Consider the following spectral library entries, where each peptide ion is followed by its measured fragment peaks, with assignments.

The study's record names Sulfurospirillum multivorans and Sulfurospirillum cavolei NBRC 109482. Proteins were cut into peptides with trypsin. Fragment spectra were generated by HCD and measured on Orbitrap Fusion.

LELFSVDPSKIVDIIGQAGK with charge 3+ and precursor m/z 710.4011
1443.774(3) b13
1440.811(3) y14
1325.780(14) y13
1229.670(3) b11
1228.727(2) y12
1201.648(4)
1141.692(3) y11
1122.654(2)
1116.594(5) b10
1088.560(3)
1013.599(14) y10
1009.056(10) y19²⁺ iso1
1008.555(7) y19²⁺
987.553(3)
973.535(2)
944.034(42) y18²⁺
941.495(4)
935.529(4) y18-NH3²⁺
912.485(5)
900.516(25) y9
887.492(35) y17²⁺
878.487(3) y17-H2O²⁺
874.467(4)
868.477(2)
866.536(3)
813.958(40) y16²⁺
804.415(3) b7
801.447(31) y8
799.400(5)
781.389(2)
770.442(7) y15²⁺
755.395(2)
753.452(5)
727.398(2)
720.907(15) y14²⁺
686.420(16) y7
663.393(40) y13²⁺
654.387(3) y13-H2O²⁺
640.367(7) PSKIVD internal
614.867(3) y12²⁺
614.315(2)
588.800(4)
573.336(22) y6
571.350(5) y11²⁺
562.287(4)
544.277(2)
541.300(3)
527.284(2)
525.340(3) PSKIV internal
524.308(2)
507.268(2)
503.287(2) b4
502.230(4)
475.292(3) a4
460.252(34) y5
449.203(6) FSVD internal
431.193(3)
429.249(2)
428.214(6) DPSK internal
426.272(5) PSKI internal
411.224(2)
408.260(2)
403.230(4) y4
390.202(3) ELF internal
386.203(3) y4-NH3
356.218(23) b3
348.192(5) LFS internal
330.181(5) LFS-H2O internal
316.165(3)
313.187(14) PSK internal
302.135(5) SVD internal
300.119(2) DPS internal
283.129(9)
275.171(16) y3
261.160(9) LF internal
257.125(3) GQA internal
243.134(100) b2
235.108(4) FS internal
233.165(15) LF-CO internal
229.118(2) DI internal
227.176(3) II internal
216.134(4) SK internal
215.139(67) a2
207.113(3) FS-CO internal
204.134(11) y2
201.123(2) DI-CO internal
199.181(5) II-CO internal
197.128(4)
187.108(4) y2-NH3
186.124(3) y2-H2O
186.087(3) GQ internal
185.092(3) PS internal
182.081(4)
173.455(6)
173.451(10)
159.113(4)
147.113(4) y1
136.076(4)
129.102(15) y1-H2O
120.081(11) F immonium
Estimated confidence: 99%

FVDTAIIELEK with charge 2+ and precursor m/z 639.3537
1276.595(5)
1228.590(3)
1130.631(8) y10
1031.562(77) y9
1023.471(2)
1017.558(4)
1013.553(8) y9-H2O
920.443(3)
916.536(16) y8
885.458(2)
831.459(2)
819.882(2)
815.488(16) y7
783.383(3)
763.841(2)
756.415(4)
744.451(21) y6
732.390(2)
703.340(6)
695.343(3)
671.341(2)
658.360(2)
646.798(11)
643.331(10)
631.367(20) y5
625.319(4)
620.319(2)
614.799(6)
534.256(2) b5
530.245(3)
528.304(2)
518.282(14) y4
516.246(2) b5-H2O
514.288(6)
500.272(4) y4-H2O
485.261(2) IELE internal
463.219(3) b4
445.208(2) b4-H2O
427.255(3) AIIE internal
401.203(11) DTAI internal
389.239(11) y3
383.192(2)
362.171(12) b3
356.218(5) IIE internal
341.145(2)
316.150(2) VDT internal
310.212(3)
300.155(3)
298.140(2) VDT-H2O internal
288.119(9) DTA internal
286.176(3) TAI internal
277.154(4)
276.155(4) y2
270.108(8) DTA-H2O internal
268.165(4) TAI-H2O internal
260.103(5)
258.145(5) y2-H2O
249.160(14)
247.144(22) b2
244.108(10)
243.134(6) IE internal
243.076(5)
240.134(2)
233.165(4)
228.134(2)
227.175(3) II internal
219.149(100) a2
217.082(4) DT internal
216.113(5)
215.139(3) IE-CO internal
215.103(2) VD internal
201.123(2)
199.181(4) II-CO internal
199.144(2)
199.071(2) DT-H2O internal
198.087(2)
197.128(12)
189.087(2) DT-CO internal
187.086(2)
187.071(2)
185.128(2) AI internal
175.119(3)
173.453(5)
173.128(2)
171.149(3)
171.113(3)
169.133(8)
169.097(2)
159.092(3)
159.076(3)
147.113(10) y1
143.118(2)
136.076(25)
132.081(2)
130.086(5) y1-NH3
130.065(6)
129.102(14) y1-H2O
120.081(39) F immonium
110.071(4)
103.054(7)
Estimated confidence: 99%